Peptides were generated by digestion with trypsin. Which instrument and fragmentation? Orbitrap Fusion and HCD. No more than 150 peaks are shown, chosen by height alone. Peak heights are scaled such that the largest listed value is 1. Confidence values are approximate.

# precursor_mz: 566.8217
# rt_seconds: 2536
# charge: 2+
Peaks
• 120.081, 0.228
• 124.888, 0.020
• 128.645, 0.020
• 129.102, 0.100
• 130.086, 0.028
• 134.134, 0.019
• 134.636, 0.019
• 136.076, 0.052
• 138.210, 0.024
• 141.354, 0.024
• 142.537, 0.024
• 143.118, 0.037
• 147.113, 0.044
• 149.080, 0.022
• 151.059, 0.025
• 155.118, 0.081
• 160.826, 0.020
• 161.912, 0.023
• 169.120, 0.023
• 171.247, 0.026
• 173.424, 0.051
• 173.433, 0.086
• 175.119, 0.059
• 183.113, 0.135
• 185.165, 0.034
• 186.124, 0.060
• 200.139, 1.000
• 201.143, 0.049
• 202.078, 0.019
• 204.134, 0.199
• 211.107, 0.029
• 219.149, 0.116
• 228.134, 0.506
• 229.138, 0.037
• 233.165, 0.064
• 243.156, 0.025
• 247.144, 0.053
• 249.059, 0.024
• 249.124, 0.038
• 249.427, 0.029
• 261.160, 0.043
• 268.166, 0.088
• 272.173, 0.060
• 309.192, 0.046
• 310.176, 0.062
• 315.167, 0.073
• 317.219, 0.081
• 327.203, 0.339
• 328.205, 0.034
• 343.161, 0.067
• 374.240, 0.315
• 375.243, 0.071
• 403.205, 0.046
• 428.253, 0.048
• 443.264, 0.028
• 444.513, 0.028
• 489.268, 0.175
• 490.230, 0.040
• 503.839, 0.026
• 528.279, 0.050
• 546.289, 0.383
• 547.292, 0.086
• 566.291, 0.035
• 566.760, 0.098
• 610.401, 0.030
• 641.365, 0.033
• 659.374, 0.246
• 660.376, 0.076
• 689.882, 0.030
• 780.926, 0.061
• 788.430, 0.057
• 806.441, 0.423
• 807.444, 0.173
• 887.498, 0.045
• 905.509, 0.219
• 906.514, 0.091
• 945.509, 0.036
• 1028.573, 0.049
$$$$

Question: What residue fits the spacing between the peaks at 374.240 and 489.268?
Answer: The distance between the peaks is 115.028, which fits the residue mass of aspartate (D), 115.027.

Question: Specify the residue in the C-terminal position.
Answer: K, that is, lysine.

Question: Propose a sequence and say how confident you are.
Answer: NLVFLGDGIGK - 99%

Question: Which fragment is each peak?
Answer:
| m/z | ion |
|---|---|
| 120.08 | imm F |
| 129.10 | y1-H2O |
| 130.09 | y1-NH3 |
| 147.11 | y1 |
| 186.12 | y2-H2O |
| 200.14 | a2 |
| 201.14 | a2 iso1 |
| 204.13 | y2 |
| 211.11 | b2-NH3 |
| 219.15 | int. VF-CO |
| 228.13 | b2 |
| 229.14 | b2 iso1 |
| 233.17 | int. FL-CO |
| 247.14 | int. VF |
| 261.16 | int. FL |
| 309.19 | b3-H2O |
| 310.18 | b3-NH3 |
| 317.22 | y3 |
| 327.20 | b3 |
| 328.21 | b3 iso1 |
| 343.16 | int. LGDG |
| 374.24 | y4 |
| 375.24 | y4 iso1 |
| 489.27 | y5 |
| 528.28 | y6-H2O |
| 546.29 | y6 |
| 547.29 | y6 iso1 |
| 641.37 | y7-H2O |
| 659.37 | y7 |
| 660.38 | y7 iso1 |
| 788.43 | y8-H2O |
| 806.44 | y8 |
| 807.44 | y8 iso1 |
| 887.50 | y9-H2O |
| 905.51 | y9 |
| 906.51 | y9 iso1 |

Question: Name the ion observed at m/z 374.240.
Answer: That's y4 at m/z 374.240, in other words the last 4 residues (GIGK), charge 1+.

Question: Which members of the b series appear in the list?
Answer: b2 and b3.

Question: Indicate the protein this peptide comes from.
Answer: Pectinesterase (BVRB_1g020730, A0A0J8BEJ9, Beta vulgaris), residues 281 to 291.

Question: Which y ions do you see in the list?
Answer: y1, y2, y3, y4, y5, y6, y7, y8 and y9.